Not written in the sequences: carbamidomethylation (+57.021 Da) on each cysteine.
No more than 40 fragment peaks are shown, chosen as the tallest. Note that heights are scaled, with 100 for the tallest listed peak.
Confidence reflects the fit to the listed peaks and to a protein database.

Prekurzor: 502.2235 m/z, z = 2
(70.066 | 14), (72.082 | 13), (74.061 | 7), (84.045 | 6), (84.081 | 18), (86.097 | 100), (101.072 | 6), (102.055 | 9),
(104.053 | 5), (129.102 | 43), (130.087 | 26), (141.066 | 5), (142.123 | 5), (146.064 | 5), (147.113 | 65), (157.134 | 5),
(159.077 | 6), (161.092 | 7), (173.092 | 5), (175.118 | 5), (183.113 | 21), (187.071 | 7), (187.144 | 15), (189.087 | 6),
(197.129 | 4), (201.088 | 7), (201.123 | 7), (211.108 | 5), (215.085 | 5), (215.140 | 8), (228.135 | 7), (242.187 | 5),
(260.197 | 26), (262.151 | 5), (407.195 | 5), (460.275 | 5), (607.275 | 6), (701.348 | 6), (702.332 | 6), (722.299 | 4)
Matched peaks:
m/z 72.08: V immonium
m/z 84.05: a1
m/z 84.08: K-NH3 immonium
m/z 101.07: Q immonium
m/z 102.06: E immonium
m/z 104.05: M immonium
m/z 129.10: y1-H2O
m/z 130.09: y1-NH3
m/z 147.11: y1
m/z 183.11: a2
m/z 211.11: b2
m/z 407.20: y3
m/z 607.28: y5
m/z 722.30: y6
Best hit: (-17.03)-QVADAEMEK (confidence 0.99)
Mods: cyclisation to pyroglutamate on the N-terminus; Elemental formula: C41H66N10O17S; Intensity explained: 45%; Source protein: Plectin (PYGM, A0ABI7VTX6); Protein's organism: Felis catus; Residues whose order the peaks leave open: Q1-V2, A5-E6, M7-E8

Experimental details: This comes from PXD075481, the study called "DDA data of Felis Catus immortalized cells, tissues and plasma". The sample material stems from Felis catus. Resource study building a PeptideAtlas of the domestic cat proteome from immortalized feline cell lines, several tissues and serum using DDA proteomics. Tissues come from a single healthy cat, acquired as technical replicate runs; the aim is identification coverage, not comparison between groups. Conditions of this sample: material: brain tissue; health: healthy. Proteolytic enzyme: trypsin. Note that the data were acquired on Q Exactive HF with HCD fragmentation.